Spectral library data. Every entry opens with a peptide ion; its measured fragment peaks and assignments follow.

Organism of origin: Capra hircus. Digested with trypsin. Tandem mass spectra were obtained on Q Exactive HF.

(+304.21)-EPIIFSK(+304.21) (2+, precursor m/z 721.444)
110.071 ... 63
129.102 ... 20
139.087 ... 70
141.091 ... 99
141.103 ... 44
143.107 ... 77
145.101 ... 141
147.109 ... 215
149.117 ... 78
157.097 ... 34
159.104 ... 78
163.111 ... 77
165.118 ... 34
183.149 ... 162
190.152 ... 21
201.182 ... 321
203.184 ... 286
205.190 ... 127
211.144 ... 215
219.193 ... 185
221.194 ... 154
223.201 ... 73
227.432 ... 21
233.165 ... 19
283.120 ... 23
285.127 ... 32
294.180 ... 22
300.146 ... 27
302.154 ... 22
304.224 ... 98
305.208 ... 125
311.118 ... 36
313.122 ... 41
318.157 ... 30
320.163 ... 39
324.229 ... 98 int. PII
381.213 ... 28
398.209 ... 21
406.257 ... 143 a1
424.199 ... 30
426.205 ... 36
433.246 ... 43
434.251 ... 999 b1
447.212 ... 22
449.221 ... 21
451.315 ... 181 y1
467.232 ... 44
471.295 ... 25 int. PIIF
494.299 ... 22
531.304 ... 112 b2
538.346 ... 179 y2
580.316 ... 22
616.393 ... 78 a3
644.389 ... 150 b3
685.416 ... 201 y3
704.432 ... 69
729.474 ... 26 a4
757.474 ... 65 b4
798.499 ... 141 y4
911.583 ... 20 y5
1008.634 ... 221 y6
1119.662 ... 37
1137.675 ... 70
1281.755 ... 22
Probability correct: 99%

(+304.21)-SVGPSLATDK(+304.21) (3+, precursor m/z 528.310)
110.071 ... 52
127.087 ... 61
129.102 ... 40 int. VG-CO
139.086 ... 86
141.094 ... 141
143.105 ... 45
145.100 ... 192
147.110 ... 152
149.116 ... 94
153.109 ... 57
155.083 ... 87
157.098 ... 119 int. VG
159.103 ... 69
163.111 ... 56
167.082 ... 156
171.076 ... 92
171.174 ... 44
171.195 ... 55
173.092 ... 89 int. AT
184.488 ... 42
185.094 ... 52
189.088 ... 59
201.182 ... 258
203.183 ... 294
205.191 ... 157
214.120 ... 72
215.893 ... 48
219.192 ... 172
221.194 ... 212
223.201 ... 151
224.103 ... 267
227.420 ... 97
274.668 ... 75 y2-H2O++
305.209 ... 194 whole tag
352.713 ... 74
357.706 ... 67
360.714 ... 50 y4-H2O++
362.235 ... 45
366.709 ... 60
374.230 ... 347
392.186 ... 56
392.241 ... 414 b1
418.289 ... 43
451.313 ... 596 y1
454.987 ... 48
463.313 ... 103 a2
473.297 ... 223 b2-H2O
491.309 ... 377 b2
499.239 ... 54
530.322 ... 114 b3-H2O
548.330 ... 999 b3
566.337 ... 249 y2
617.345 ... 50
667.383 ... 274 y3
704.414 ... 169 a5
714.402 ... 608 b5-H2O
720.419 ... 64 y4-H2O
732.415 ... 389 b5
738.429 ... 104 y4
817.512 ... 92
845.494 ... 78 b6
947.996 ... 49
1415.907 ... 54
Probability correct: 99%